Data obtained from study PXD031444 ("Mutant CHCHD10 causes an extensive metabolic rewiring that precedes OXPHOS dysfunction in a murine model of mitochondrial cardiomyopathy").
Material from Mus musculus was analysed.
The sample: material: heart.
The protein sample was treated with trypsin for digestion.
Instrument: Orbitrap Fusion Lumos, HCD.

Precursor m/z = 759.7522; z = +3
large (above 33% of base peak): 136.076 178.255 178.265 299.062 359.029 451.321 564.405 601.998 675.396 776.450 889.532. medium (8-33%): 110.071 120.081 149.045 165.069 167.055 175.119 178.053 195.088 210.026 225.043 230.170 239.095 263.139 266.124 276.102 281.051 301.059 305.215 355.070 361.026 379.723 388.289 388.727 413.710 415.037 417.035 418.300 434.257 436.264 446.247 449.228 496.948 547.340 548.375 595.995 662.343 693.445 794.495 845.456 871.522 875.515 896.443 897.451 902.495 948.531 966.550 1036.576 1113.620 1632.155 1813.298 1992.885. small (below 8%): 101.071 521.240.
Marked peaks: y1 +K(tmtpro) (451.321), y2 +I (564.405), y3 +E (693.445), y4 +T (794.495), y6 +GD (966.550), y7 +F (1113.620), b1 +(tmtpro)-E (434.257), b2 +I (547.340), b3 +Q (675.396), b4 +T (776.450), b5 +I (889.532), b6 +M(ox) (1036.576), y6-H2O (948.531), b5-H2O (871.522), immonium Q (101.071), immonium F (120.081), intact tag (305.215)
Peptide: (tmtpro)-EIQTIM(ox)QFGDTEIK(tmtpro) 0.99
Monoisotopic mass: 2276.2219 Da | Error: +5.6 ppm | Matched intensity: 35% | Bond coverage: 12 of 13 | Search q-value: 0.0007 | Observed mass: 2276.235 Da | Residues the ladder does not order: G9-D10